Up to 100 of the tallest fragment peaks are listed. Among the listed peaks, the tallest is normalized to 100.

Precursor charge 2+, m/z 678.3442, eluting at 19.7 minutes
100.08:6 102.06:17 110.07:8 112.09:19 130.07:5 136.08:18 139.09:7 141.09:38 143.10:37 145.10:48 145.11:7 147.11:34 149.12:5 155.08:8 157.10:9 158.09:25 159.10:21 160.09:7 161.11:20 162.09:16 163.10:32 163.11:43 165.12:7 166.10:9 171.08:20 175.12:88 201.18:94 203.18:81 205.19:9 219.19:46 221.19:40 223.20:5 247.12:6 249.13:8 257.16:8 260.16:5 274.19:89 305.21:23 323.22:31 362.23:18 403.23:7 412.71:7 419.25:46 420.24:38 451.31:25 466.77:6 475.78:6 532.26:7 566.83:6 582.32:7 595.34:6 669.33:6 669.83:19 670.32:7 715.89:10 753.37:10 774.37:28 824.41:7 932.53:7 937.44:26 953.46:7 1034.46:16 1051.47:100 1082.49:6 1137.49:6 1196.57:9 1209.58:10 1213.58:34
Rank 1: (itraq8)-NYGNAEEVR, probability 0.99
Modified residues: an iTRAQ 8-plex tag on the N-terminus | Elemental formula: C50[13C]7H90N17[15N]O20 | Calculated monoisotopic mass: 1354.6784 Da | Cleavages seen: 7 of 8 | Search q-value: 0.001 | From protein: Alpha-amylase (Amy2, A0A0V1FDS7) | Location: 178-186 | Organism: Trichinella pseudospiralis | Order not shown by the fragments: G3-N4
Fragment ions: 175.12: y1 | 274.19: y2 | 403.23: y3 | 774.37: y7 | 937.44: y8 | 419.25: b1 | 582.32: b2 | 753.37: b4 | 824.41: b5 | 953.46: b6 | 1082.49: b7 | 158.09: y1-NH3 | 257.16: y2-NH3 | 669.33: prec-H2O^2+ | 669.83: prec-NH3^2+ | 102.06: imm(E) | 112.09: imm(R-NH3) | 136.08: imm(Y) | 305.21: tag ion

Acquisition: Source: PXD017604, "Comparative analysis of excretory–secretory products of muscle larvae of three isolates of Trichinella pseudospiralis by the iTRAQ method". Organism of origin: Trichinella pseudospiralis. Excretory-secretory products of muscle larvae from three geographic isolates of Trichinella pseudospiralis (Russia, USA, Australia) were compared by iTRAQ-based quantitative proteomics. Each isolate was labelled with two iTRAQ channels, and all six were pooled, so every run holds all isolates. Protein digestion was performed with trypsin. The instrument in this experiment was Q Exactive.